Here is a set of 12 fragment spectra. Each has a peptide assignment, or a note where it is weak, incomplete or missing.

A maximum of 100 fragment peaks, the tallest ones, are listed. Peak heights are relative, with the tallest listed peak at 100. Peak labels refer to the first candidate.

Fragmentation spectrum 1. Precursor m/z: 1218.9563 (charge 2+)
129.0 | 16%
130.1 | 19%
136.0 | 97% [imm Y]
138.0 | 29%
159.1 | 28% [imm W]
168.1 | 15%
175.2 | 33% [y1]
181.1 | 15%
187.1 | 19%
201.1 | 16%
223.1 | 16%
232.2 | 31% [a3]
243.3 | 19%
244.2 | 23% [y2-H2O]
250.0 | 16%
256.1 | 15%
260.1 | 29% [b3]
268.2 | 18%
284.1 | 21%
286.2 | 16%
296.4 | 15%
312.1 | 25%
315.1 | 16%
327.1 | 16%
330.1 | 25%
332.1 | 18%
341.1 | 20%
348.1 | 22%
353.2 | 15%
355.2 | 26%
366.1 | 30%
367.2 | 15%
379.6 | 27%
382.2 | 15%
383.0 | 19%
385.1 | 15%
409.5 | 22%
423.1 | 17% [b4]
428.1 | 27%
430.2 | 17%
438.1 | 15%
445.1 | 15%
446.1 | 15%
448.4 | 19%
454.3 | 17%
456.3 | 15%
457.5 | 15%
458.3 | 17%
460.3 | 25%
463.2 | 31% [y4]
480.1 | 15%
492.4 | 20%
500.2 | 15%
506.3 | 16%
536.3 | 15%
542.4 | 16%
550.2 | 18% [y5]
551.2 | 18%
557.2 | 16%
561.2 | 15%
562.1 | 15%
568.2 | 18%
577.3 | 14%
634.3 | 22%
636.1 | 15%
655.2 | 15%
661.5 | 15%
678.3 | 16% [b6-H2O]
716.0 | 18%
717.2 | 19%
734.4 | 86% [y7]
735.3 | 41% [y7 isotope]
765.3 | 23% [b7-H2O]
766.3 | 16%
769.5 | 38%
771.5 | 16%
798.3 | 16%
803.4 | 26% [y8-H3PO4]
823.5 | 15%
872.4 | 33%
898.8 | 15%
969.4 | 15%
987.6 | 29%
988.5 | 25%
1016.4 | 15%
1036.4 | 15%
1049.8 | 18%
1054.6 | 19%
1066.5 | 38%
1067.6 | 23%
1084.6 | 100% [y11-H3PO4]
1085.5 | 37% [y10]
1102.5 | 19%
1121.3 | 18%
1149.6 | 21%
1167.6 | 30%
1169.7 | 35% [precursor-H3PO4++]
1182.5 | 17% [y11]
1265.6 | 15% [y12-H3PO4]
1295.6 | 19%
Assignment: GSDYSWSYQT[+79.9663]PPSS[+79.9663]PSSSNSR, probable, 85% / GSDYSWSYQT[+79.9663]PPS[+79.9663]SPSSSNSR, unlikely, 5%
Mods: phosphorylation on T10 and phosphorylation on S14
Precursor error: +1.5 ppm

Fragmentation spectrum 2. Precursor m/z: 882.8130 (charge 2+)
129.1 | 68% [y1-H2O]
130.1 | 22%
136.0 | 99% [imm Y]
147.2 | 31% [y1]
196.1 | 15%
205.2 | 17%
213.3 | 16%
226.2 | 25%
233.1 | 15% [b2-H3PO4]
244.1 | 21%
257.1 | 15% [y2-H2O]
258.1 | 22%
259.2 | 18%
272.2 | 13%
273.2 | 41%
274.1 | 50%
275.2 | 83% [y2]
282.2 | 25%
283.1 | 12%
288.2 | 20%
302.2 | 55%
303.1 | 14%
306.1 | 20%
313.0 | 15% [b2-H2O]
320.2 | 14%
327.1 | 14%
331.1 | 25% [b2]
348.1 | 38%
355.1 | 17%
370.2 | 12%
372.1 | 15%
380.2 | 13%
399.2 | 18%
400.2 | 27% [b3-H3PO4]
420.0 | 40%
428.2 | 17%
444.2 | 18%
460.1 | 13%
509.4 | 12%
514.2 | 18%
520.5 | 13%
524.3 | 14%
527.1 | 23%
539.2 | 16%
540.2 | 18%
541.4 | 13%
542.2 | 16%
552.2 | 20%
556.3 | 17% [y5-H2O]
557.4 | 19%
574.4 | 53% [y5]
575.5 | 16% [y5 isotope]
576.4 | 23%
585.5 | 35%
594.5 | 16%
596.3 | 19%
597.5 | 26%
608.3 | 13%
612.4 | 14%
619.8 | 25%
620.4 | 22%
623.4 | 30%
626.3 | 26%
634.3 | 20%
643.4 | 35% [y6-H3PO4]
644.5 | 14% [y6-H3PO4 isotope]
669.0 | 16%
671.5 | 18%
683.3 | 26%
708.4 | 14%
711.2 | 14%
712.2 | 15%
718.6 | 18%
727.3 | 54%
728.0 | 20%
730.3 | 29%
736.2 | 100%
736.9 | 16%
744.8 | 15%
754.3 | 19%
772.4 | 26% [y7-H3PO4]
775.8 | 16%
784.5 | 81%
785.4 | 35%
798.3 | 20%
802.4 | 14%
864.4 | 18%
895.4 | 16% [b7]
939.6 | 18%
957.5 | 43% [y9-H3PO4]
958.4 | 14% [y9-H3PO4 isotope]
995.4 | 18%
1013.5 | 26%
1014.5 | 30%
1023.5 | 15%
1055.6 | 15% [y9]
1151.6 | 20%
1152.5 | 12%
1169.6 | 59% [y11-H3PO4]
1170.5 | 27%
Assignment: S[+79.9663]YS[+79.9663]PDGKES[+79.9663]PSDKK, probable, 85% / SY[+79.9663]S[+79.9663]PDGKES[+79.9663]PSDKK, unlikely, 10%
Mods: phosphorylation on S1, phosphorylation on S3 and phosphorylation on S9
Precursor error: +1.2 ppm

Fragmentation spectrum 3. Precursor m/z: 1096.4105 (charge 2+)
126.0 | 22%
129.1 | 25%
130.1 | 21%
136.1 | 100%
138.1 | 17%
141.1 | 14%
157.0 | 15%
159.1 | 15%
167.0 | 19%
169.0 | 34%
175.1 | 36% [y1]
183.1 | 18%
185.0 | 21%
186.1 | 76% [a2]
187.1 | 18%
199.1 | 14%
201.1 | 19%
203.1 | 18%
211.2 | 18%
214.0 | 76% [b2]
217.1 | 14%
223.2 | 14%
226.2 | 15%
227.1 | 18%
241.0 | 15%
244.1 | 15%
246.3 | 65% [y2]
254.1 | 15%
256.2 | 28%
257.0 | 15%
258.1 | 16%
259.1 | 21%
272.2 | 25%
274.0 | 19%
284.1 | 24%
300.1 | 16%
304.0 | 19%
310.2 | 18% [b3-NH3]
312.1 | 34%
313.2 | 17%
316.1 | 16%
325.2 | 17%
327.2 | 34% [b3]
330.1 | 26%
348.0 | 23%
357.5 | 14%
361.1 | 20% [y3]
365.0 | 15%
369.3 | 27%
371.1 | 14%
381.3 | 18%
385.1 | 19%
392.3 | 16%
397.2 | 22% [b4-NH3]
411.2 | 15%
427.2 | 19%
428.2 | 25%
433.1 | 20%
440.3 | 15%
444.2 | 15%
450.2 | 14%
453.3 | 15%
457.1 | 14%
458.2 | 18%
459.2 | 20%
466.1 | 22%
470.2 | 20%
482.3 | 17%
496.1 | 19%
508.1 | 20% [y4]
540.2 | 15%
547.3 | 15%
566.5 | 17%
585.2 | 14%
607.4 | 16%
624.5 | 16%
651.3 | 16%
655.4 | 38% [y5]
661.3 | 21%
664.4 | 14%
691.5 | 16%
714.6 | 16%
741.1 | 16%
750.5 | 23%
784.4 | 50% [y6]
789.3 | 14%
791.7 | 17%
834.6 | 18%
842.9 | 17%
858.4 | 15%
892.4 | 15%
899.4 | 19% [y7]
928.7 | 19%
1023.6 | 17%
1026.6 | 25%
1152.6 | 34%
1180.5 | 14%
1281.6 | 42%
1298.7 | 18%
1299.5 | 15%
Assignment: NVLSDS[+79.9663]VESS[+79.9663]DDEFFDAR, unlikely, 20% / NVLS[+79.9663]DSVES[+79.9663]SDDEFFDAR, unlikely, 20% / NVLSDS[+79.9663]VES[+79.9663]SDDEFFDAR, unlikely, 20% / NVLS[+79.9663]DSVESS[+79.9663]DDEFFDAR, unlikely, 20%

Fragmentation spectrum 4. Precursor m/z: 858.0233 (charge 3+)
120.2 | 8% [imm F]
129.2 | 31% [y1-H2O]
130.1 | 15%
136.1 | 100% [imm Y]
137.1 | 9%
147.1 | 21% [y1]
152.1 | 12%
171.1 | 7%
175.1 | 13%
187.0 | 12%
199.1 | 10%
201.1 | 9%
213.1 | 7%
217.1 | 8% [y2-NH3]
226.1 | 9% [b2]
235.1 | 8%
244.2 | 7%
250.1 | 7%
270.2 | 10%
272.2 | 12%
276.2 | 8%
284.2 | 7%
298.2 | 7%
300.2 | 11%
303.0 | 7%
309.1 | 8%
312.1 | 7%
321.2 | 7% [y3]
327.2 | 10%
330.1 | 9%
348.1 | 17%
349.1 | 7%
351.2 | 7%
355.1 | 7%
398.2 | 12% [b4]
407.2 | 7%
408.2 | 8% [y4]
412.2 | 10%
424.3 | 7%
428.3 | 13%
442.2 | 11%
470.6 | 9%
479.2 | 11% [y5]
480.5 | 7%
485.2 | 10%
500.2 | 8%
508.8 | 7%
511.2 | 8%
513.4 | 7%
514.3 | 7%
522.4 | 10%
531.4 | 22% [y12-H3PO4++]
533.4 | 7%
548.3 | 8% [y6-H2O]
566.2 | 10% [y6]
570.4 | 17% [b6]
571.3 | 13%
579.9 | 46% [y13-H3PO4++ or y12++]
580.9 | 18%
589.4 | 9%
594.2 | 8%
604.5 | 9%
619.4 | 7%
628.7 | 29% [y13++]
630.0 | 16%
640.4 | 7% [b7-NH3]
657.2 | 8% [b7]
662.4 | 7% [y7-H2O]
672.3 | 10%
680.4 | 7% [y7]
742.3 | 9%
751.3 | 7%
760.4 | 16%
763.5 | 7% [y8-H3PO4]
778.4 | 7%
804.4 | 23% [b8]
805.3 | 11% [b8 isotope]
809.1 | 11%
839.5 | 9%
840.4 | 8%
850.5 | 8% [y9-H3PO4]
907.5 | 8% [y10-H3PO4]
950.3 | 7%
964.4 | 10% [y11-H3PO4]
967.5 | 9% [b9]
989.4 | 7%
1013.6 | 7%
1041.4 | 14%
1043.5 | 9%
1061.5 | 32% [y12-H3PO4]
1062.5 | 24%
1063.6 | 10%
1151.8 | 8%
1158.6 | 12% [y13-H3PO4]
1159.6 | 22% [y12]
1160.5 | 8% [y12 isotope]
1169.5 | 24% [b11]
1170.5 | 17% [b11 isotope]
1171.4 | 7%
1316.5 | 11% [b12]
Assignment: KPGDGDSFYSDFPPGGST[+79.9663]NSASSSK, possible, 50% / KPGDGDSFYSDFPPGGS[+79.9663]TNSASSSK, possible, 40% / KPGDGDSFYSDFPPGGSTNS[+79.9663]ASSSK, unlikely, 10%

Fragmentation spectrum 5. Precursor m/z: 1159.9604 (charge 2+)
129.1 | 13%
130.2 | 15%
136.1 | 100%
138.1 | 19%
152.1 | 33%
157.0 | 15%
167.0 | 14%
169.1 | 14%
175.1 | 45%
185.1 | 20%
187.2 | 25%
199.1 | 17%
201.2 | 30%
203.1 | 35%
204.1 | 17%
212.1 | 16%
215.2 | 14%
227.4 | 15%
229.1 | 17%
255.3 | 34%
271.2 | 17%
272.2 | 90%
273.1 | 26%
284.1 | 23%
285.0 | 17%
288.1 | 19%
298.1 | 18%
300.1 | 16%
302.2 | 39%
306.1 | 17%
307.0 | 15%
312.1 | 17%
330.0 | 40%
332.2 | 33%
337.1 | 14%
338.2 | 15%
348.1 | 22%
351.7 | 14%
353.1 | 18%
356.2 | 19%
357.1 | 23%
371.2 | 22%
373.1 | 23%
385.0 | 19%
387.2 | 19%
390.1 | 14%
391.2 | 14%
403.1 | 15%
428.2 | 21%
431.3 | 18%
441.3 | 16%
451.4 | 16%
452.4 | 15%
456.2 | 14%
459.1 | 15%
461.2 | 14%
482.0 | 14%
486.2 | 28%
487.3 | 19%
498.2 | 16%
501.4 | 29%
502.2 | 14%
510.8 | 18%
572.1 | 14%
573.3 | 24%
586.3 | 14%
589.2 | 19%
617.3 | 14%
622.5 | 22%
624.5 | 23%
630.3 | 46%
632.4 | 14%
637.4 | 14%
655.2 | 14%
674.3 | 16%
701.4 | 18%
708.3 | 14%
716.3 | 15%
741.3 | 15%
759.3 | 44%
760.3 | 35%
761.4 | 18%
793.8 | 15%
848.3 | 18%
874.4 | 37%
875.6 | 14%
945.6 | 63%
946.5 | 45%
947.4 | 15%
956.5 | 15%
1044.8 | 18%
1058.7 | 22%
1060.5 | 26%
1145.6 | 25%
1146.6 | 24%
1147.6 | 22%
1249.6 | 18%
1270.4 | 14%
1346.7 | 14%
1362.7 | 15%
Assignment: unassigned

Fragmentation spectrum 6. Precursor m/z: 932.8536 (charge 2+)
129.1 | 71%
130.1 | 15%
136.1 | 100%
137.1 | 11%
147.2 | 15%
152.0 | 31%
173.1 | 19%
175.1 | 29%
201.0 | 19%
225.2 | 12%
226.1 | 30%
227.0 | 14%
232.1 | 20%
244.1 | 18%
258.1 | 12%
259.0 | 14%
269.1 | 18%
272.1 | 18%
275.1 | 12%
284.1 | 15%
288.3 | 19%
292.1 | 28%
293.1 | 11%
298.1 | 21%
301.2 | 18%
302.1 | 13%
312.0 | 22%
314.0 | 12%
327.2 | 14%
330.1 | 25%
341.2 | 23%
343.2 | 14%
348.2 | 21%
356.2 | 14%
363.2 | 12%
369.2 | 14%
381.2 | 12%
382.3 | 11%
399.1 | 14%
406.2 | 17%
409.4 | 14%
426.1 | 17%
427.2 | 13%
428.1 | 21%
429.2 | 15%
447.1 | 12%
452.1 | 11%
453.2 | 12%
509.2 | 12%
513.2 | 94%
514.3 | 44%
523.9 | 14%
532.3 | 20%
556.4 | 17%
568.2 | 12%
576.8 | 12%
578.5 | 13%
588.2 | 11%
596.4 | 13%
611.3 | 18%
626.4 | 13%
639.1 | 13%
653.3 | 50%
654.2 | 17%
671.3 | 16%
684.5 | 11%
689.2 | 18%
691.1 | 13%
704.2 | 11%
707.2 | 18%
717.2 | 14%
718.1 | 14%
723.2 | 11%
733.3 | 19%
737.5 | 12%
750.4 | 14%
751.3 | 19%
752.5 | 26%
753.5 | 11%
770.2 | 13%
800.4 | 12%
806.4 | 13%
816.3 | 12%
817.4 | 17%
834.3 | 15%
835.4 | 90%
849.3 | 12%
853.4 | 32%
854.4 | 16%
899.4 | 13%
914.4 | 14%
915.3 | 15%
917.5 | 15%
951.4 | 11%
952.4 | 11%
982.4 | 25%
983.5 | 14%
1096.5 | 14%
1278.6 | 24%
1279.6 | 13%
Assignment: unassigned

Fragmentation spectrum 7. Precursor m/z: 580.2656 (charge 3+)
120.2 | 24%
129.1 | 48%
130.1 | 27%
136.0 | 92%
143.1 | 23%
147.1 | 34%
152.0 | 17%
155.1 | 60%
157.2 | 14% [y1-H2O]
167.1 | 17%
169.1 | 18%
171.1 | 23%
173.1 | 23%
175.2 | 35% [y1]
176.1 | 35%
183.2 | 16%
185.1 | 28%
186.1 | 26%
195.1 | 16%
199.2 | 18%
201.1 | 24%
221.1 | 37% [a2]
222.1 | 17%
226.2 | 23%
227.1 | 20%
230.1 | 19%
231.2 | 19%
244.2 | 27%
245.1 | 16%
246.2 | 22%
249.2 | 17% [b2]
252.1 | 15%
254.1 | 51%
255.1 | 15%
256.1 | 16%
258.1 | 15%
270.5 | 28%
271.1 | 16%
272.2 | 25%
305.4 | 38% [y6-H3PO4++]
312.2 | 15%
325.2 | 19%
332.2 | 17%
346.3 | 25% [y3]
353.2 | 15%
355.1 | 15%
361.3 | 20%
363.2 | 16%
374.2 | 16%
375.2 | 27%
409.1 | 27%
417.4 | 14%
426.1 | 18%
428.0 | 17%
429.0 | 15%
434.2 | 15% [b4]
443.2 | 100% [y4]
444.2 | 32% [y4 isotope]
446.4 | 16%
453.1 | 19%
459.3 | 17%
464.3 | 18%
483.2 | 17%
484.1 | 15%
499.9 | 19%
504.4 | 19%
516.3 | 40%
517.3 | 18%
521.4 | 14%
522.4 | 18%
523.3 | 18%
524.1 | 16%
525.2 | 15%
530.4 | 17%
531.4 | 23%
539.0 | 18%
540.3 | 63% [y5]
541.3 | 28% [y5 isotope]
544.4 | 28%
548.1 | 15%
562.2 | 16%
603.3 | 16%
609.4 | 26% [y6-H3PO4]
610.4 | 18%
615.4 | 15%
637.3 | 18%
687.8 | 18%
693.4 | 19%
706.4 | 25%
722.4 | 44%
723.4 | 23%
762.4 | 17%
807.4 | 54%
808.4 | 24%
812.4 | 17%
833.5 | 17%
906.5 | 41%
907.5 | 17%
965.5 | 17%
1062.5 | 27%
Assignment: FTQGLEDQLS[+79.9663]PPGNR, confident, 99%
Mods: phosphorylation on S10
Precursor error: +1.5 ppm

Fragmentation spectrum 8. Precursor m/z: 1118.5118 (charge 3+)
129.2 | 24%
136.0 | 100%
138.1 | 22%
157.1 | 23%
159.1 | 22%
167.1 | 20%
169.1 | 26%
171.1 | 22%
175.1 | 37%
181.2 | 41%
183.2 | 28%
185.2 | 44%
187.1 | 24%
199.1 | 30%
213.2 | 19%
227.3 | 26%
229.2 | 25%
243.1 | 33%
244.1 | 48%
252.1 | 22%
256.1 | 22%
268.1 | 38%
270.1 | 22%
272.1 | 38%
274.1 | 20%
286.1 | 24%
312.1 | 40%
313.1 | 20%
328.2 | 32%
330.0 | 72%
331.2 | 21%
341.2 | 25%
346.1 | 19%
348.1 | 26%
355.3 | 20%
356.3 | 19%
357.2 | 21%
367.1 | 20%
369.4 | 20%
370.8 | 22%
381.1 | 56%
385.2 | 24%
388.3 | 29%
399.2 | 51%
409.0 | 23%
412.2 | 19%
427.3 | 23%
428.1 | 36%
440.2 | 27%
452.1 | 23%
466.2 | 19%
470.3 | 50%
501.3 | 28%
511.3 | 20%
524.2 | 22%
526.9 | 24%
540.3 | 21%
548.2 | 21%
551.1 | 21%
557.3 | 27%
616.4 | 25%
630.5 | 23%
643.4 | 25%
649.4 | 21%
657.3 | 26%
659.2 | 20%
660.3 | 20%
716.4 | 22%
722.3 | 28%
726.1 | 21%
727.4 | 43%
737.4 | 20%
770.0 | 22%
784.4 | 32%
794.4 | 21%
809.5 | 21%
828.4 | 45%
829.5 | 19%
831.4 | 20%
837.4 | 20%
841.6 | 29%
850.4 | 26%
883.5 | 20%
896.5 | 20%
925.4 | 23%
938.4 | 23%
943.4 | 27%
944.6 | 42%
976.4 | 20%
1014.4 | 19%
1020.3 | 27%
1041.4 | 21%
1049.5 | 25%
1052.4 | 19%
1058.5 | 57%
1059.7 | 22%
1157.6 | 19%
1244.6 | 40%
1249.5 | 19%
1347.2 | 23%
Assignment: unknown

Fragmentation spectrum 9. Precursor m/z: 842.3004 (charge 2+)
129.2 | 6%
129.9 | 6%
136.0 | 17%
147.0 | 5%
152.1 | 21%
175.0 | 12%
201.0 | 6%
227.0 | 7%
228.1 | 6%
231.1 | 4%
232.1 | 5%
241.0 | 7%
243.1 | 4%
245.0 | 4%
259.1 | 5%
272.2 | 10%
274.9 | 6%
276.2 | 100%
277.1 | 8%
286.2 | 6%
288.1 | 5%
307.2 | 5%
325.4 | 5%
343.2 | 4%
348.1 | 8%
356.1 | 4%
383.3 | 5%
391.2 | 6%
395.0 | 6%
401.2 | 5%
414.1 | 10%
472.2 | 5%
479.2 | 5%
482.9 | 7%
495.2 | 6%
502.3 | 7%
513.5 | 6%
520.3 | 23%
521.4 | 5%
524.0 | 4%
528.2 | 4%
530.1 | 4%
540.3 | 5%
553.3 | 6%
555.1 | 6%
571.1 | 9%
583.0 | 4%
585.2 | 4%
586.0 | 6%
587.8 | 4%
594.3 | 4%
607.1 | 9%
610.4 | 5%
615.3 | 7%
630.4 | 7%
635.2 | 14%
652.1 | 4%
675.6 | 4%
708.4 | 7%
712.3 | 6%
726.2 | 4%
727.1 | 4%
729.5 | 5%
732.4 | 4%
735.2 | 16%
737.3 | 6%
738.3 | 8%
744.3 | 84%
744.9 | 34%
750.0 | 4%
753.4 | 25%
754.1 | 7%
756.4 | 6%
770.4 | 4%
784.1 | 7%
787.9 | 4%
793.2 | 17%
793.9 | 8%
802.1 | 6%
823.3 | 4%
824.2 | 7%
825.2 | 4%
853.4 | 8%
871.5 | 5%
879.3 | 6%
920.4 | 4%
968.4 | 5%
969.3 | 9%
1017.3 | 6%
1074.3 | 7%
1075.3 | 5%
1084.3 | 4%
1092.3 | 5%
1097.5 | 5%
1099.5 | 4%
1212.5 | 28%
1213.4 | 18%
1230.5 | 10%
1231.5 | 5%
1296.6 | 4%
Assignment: not identified

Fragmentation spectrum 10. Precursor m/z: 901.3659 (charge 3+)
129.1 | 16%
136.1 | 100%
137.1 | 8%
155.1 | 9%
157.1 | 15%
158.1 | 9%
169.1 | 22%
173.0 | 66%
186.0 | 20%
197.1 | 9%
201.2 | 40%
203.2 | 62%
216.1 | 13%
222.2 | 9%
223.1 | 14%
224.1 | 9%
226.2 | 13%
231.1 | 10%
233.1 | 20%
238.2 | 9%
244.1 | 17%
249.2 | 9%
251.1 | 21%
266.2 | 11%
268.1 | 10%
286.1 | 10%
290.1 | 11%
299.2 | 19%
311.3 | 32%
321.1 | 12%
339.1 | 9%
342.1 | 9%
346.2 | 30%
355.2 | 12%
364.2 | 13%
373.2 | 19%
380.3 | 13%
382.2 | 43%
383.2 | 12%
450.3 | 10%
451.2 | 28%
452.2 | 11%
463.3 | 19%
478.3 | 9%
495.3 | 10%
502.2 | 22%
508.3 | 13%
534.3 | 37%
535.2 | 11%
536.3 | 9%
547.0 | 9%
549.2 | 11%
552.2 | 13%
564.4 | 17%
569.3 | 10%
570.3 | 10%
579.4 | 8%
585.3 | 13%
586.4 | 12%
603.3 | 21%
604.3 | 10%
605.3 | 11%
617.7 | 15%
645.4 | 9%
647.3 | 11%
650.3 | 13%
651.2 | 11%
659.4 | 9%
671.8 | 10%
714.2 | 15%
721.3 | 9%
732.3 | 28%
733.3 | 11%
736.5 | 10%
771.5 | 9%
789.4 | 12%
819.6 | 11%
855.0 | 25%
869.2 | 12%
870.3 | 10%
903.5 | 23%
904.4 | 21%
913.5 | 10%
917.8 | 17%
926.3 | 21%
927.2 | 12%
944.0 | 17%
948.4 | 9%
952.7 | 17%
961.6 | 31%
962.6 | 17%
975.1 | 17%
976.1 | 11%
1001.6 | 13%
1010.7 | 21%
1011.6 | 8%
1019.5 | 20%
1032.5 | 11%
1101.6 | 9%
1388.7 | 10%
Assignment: unknown

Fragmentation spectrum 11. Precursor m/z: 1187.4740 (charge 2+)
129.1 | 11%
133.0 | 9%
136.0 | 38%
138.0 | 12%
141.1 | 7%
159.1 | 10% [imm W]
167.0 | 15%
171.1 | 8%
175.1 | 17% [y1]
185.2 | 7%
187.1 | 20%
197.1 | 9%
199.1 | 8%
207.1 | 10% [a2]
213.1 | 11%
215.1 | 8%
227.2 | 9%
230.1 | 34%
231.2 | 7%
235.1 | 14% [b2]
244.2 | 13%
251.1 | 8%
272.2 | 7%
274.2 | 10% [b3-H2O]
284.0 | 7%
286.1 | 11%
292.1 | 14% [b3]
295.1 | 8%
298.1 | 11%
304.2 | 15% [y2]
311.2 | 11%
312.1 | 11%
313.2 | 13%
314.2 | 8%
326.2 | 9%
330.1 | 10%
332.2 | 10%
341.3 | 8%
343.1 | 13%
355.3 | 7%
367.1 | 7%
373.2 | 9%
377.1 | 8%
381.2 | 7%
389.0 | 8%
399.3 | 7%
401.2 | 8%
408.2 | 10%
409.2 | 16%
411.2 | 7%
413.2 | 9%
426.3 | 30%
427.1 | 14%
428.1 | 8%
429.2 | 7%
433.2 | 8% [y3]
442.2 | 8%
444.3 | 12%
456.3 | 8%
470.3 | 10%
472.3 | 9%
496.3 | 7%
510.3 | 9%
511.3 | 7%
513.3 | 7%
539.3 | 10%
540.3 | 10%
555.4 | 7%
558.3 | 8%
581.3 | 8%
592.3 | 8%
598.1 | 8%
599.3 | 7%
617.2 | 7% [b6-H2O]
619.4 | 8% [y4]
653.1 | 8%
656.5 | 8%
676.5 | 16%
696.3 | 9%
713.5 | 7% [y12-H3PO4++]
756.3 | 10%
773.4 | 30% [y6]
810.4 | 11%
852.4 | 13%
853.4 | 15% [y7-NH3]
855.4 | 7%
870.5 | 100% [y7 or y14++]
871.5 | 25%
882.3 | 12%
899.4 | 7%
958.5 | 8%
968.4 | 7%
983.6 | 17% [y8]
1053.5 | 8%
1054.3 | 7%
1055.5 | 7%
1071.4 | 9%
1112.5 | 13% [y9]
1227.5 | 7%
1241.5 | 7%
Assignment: YAGLDDTDS[+79.9663]EDELPPGWEER, likely, 70% / YAGLDDT[+79.9663]DSEDELPPGWEER, unlikely, 25%

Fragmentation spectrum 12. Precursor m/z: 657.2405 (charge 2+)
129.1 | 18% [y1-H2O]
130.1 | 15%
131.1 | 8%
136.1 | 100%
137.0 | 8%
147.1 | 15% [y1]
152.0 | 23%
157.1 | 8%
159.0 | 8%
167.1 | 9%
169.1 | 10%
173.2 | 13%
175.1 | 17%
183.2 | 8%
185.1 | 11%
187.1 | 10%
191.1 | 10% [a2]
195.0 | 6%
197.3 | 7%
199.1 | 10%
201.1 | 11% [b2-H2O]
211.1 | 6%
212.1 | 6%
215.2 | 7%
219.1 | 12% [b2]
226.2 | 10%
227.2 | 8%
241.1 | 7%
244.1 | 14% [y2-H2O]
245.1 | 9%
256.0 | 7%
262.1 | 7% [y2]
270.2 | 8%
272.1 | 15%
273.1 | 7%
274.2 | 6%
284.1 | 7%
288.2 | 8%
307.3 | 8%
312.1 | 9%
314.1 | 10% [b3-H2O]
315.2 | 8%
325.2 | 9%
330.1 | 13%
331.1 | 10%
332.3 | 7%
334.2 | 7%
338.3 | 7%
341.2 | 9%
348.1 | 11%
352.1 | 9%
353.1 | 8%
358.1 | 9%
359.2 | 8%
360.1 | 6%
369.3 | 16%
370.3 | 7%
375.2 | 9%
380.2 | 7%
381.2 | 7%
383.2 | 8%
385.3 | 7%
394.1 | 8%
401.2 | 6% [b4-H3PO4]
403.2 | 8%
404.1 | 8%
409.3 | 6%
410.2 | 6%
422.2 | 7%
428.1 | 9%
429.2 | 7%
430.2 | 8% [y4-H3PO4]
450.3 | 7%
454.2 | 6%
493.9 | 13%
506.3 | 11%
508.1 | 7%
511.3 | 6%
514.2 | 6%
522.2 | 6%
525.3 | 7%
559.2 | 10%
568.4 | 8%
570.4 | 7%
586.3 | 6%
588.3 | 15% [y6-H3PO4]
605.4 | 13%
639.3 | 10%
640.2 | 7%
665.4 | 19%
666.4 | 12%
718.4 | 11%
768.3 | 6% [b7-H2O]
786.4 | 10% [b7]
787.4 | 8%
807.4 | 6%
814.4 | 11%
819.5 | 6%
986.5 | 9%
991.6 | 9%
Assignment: MSIS[+79.9663]EGTVS[+79.9663]DK, possible, 60% / MSISEGT[+79.9663]VS[+79.9663]DK, unlikely, 25% / MS[+79.9663]ISEGTVS[+79.9663]DK, unlikely, 10%

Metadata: organism=Mus musculus. Note that the instrument was Orbitrap Fusion Lumos. Fragment masses are of low resolution, good to about 0.5 m/z.